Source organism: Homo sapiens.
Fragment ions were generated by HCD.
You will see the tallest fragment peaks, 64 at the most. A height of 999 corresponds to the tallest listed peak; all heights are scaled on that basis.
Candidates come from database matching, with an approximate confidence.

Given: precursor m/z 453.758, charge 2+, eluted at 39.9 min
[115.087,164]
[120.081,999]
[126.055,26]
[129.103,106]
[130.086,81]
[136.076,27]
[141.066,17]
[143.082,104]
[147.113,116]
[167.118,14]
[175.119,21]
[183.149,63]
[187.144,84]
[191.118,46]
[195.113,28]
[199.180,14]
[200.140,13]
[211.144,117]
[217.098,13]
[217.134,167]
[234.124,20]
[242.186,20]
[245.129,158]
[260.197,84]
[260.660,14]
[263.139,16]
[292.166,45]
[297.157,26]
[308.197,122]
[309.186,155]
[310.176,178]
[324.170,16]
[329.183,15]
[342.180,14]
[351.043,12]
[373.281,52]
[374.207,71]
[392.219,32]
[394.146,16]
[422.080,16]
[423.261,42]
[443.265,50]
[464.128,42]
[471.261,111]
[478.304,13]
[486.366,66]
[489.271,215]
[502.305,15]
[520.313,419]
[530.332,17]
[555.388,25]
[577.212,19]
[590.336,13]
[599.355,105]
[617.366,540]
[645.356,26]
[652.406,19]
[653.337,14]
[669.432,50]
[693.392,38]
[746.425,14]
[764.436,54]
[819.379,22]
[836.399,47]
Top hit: AAFPPLYK, confident, 99%
PTMs: none
Chemical formula: C46H67N9O10
Monoisotopic mass: 905.5011 Da
Explained intensity: 74%
Bond coverage: 6 of 7
From protein: Nuclear receptor ROR-gamma (RORC, P51449)
Species: Homo sapiens
Precursor neutral mass: 905.501 Da
Assignments: 115.087: a2, 120.081: Imm-F, 129.103: y1-H2O, 130.086: y1-NH3, 136.076: Imm-Y, 143.082: b2, 147.113: y1, 167.118: int(PP-CO), 183.149: int(PL-CO), 195.113: int(PP), 211.144: int(PL), 217.134: int(FP-CO), 245.129: int(FP), 260.660: y4^2+, 292.166: y2-H2O, 308.197: int(PPL), 309.186: y5^2+, 310.176: y2, 342.180: int(FPP), 374.207: y6-NH3^2+, 423.261: y3, 471.261: int(PPLY), 502.305: y4-H2O, 520.313: y4, 617.366: y5, 764.436: y6